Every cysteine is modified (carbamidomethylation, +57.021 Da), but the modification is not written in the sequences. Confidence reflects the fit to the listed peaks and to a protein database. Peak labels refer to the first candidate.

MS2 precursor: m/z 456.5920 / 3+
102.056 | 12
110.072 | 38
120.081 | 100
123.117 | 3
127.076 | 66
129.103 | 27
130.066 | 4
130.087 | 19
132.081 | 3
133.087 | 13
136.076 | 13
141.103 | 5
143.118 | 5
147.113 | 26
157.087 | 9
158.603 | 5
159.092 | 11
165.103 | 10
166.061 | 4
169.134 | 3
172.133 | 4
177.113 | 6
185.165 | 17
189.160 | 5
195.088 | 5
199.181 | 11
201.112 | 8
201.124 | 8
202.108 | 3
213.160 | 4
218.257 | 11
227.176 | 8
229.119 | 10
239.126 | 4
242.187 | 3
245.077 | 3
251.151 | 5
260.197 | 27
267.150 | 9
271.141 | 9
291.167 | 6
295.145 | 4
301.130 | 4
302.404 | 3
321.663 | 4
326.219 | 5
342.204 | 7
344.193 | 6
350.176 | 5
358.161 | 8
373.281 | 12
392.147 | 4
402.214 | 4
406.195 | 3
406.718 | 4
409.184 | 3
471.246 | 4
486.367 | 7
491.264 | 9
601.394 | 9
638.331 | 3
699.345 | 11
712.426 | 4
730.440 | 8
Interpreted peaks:
- imm E, 102.056
- imm F, 120.081
- y1-18, 129.103
- y1-17, 130.087
- y1, 147.113
- y2-18, 242.187
- y2, 260.197
- internal DLI, 342.204
- b2, 344.193
- internal EDL, 358.161
- y3, 373.281
- internal FED, 392.147
- internal EDLI, 471.246
- y4, 486.367
- b3, 491.264
- y5, 601.394
- b4, 638.331
- y6-18, 712.426
- y6, 730.440
Candidate: TK(gg)FFEDLILK [confident, 99%]
Molecular formula: C65H102N14O18
Theoretical neutral mass: 1366.7497 Da
Intensity explained: 44%
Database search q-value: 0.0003
Source protein: ATPase family AAA domain-containing protein 2 (ATAD2, Q6PL18)
Organism: Homo sapiens
Precursor neutral mass: 1366.754 Da
Stretches of unproven order: T1-K2

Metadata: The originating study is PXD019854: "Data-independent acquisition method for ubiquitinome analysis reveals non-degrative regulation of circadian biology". Organism(s): Homo sapiens. Recorded for this sample: strain: U2OS; material: cells; treatment: MG132 (proteasome inhibitor); dose: 10 µM; time: 4 h; medium: DMEM with 10% fetal bovine serum; extract: diGly (K-ε-GG) antibody enrichment; fraction: pool P2. Digest: trypsin. The fragmentation method was HCD, and the measurements were made on Q Exactive.